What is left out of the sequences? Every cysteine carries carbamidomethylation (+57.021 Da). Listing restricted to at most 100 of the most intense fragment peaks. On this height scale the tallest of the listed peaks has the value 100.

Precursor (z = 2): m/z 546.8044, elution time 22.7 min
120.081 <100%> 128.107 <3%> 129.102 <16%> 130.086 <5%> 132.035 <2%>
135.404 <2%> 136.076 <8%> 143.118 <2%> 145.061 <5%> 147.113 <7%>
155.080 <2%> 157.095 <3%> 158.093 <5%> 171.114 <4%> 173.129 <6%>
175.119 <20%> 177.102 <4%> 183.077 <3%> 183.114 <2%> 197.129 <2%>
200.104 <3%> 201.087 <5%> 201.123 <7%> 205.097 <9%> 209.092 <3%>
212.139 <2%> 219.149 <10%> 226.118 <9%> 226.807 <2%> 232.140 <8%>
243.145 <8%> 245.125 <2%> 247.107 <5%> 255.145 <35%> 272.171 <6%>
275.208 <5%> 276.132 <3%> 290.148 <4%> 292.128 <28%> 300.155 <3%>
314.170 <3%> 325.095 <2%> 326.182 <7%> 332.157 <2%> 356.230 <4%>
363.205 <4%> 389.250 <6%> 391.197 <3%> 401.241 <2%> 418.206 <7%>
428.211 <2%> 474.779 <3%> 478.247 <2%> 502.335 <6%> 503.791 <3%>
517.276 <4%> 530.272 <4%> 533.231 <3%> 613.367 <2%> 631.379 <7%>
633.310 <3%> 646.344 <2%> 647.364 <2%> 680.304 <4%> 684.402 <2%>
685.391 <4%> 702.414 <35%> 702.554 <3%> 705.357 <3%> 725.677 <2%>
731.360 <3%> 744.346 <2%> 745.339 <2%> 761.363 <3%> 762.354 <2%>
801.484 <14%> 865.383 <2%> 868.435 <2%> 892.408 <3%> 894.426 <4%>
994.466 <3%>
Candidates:
* SGFVAELNKK [firm, 99%]
Elemental formula: C49H81N13O15
Share of listed intensity explained: 56%
Observed mass: 1091.594 Da
Order taken from the database: S1-G2
Interpreted peaks: 120.081 is imm(F), 129.102 is y1-18, 130.086 is y1-17, 143.118 is int(VA-28), 145.061 is b2, 147.113 is y1, 171.114 is int(VA), 177.102 is int(GF-28), 183.077 is int(AE-18), 201.087 is int(AE), 205.097 is int(GF), 243.145 is int(NK), 275.208 is y2, 292.128 is b3, 300.155 is int(VAE), 314.170 is int(AEL), 356.230 is int(LNK), 363.205 is a4, 389.250 is y3, 391.197 is b4, 401.241 is y7(2+), 428.211 is int(AELN), 474.779 is y8(2+), 502.335 is y4, 613.367 is y5-18, 631.379 is y5, 684.402 is y6-18, 685.391 is y6-17, 702.414 is y6, 801.484 is y7

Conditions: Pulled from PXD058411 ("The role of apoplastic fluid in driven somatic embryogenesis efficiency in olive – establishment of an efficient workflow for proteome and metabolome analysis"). The sample material stems from Olea europaea subsp. europaea. Sample details: strain: cultivar Galega vulgar, embryogenic line; material: conditioned culture medium (secretome). Proteins were subjected to digestion with trypsin. MS used: Orbitrap Exploris 240.